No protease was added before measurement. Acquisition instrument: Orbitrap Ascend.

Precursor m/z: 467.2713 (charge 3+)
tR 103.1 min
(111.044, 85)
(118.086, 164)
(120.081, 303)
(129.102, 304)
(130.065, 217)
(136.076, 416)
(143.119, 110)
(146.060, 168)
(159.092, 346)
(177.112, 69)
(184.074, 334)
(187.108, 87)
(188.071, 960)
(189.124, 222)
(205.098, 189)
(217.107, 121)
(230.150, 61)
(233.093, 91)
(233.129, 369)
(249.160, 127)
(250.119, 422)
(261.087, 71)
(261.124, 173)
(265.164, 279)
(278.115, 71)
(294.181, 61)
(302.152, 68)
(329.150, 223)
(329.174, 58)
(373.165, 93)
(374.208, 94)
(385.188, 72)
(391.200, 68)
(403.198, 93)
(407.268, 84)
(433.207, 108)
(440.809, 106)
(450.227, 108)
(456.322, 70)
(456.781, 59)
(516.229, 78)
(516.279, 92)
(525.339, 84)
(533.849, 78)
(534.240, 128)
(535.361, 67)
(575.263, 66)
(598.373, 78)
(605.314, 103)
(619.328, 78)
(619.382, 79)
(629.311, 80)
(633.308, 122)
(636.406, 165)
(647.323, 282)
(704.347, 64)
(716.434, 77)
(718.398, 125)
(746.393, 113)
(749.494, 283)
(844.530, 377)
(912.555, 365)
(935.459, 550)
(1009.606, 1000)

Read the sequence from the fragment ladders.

Neutral precursor mass: 1398.792 Da, from m/z 467.2713 at charge 3+.

y series read C-terminus first; origin at water plus a proton (19.018):
y2 294.181: +275.163 = possibly F + K (order not shown)
y3 407.268: +113.087 = L/I
y4 535.361: +128.093 = K
y5 636.406: +101.045 = T
y6 749.494: +113.088 = L/I
y7 912.555: +163.061 = Y
y8 1009.606: +97.051 = P
What remains between the final y ion and the whole peptide (MH+)? 390.19 = an unread stretch

b ladder from the N-terminus, baseline proton = 1.007:
b2 278.115: +277.108 = possibly N + Y (order not shown)
b3 391.200: +113.085 = L/I

These steps get as far as (277.108 Da)LPYLTKL(275.163 Da), leaving the gaps open. Leu and Ile weigh the same, so both are written L.

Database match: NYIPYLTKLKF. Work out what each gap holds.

NY accounts for the 277.108 gap (calc. 277.106).
KF accounts for the 275.163 gap (calc. 275.163).
Whole peptide: calculated 1398.791 Da, measured 1398.792.

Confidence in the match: 0.99
Peak identities:
- 294.181: y2
- 407.268: y3
- 535.361: y4
- 636.406: y5
- 749.494: y6
- 912.555: y7
- 456.781: y7²⁺
- 1009.606: y8
- 278.115: b2
- 391.200: b3
- 619.382: y5-NH3
- 261.087: b2-NH3
- 633.308: b5-H2O
- 746.393: b6-H2O
- 250.119: a2
- 374.208: internal YIP
- 456.322: internal LTKL
- 716.434: internal PYLTKL
- 120.081: immonium F
- 136.076: immonium Y